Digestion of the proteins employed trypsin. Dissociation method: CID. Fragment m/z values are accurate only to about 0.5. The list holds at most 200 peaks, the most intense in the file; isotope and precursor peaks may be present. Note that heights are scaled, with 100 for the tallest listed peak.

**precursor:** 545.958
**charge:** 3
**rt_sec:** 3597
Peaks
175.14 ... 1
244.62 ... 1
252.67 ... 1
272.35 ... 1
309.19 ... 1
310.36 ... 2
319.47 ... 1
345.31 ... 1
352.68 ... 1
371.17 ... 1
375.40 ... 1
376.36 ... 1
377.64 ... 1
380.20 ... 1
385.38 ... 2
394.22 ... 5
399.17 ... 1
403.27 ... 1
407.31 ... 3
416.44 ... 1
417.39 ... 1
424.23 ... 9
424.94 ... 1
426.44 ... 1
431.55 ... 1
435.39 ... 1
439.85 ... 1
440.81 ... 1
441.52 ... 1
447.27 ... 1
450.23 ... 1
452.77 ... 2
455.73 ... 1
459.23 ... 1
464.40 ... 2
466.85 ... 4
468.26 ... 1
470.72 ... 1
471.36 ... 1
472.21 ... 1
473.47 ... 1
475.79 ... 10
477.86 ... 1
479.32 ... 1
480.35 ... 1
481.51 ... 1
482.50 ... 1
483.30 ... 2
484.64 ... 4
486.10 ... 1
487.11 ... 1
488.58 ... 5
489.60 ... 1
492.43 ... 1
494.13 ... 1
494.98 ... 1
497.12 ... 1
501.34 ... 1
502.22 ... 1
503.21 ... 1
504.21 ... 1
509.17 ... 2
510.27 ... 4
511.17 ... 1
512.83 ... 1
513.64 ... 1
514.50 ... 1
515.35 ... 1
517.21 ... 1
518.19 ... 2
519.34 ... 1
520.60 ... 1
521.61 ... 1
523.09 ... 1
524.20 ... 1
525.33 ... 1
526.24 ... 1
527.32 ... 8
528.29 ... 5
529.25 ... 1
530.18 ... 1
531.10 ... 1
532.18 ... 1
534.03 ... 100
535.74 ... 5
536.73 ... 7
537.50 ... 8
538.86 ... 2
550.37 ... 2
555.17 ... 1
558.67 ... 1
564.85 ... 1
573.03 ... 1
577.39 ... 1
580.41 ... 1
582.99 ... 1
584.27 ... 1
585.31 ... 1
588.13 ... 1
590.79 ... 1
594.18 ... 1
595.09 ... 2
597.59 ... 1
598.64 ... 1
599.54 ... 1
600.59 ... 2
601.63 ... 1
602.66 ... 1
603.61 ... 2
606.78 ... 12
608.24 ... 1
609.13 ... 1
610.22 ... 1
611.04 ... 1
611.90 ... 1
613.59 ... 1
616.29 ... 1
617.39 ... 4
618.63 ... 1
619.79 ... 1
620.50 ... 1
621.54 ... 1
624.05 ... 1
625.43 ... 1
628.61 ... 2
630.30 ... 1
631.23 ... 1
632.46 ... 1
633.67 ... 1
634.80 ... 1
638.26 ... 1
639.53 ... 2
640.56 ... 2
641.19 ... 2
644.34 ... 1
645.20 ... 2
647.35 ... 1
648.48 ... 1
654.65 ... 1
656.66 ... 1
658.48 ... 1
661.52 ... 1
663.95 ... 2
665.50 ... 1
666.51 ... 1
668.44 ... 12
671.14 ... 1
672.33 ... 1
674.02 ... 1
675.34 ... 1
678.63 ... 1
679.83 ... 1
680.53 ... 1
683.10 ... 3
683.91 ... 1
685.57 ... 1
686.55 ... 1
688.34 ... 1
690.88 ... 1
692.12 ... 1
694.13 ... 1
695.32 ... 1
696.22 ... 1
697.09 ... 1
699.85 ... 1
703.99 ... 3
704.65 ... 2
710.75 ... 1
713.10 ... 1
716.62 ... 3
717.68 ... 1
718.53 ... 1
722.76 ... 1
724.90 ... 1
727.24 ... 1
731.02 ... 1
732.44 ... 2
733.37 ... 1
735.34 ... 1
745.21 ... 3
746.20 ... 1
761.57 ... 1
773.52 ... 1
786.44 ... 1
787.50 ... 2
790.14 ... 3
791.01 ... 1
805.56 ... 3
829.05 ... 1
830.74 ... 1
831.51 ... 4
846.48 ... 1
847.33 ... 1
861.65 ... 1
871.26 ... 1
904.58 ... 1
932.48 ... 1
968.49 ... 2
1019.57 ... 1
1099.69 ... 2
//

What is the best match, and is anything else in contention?
HGVIPLSTYMLNYK (prob. 0.99)

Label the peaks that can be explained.
y3 = 424.23; y4 = 537.50; y5 = 668.44; y6 = 831.51; y7++ = 466.85; y8++ = 510.27; b6 = 617.39; b8 = 805.56; b12++ = 663.95; b8-H2O = 787.50; b9-H2O++ = 475.79; b11++ or y10-H2O++ = 606.78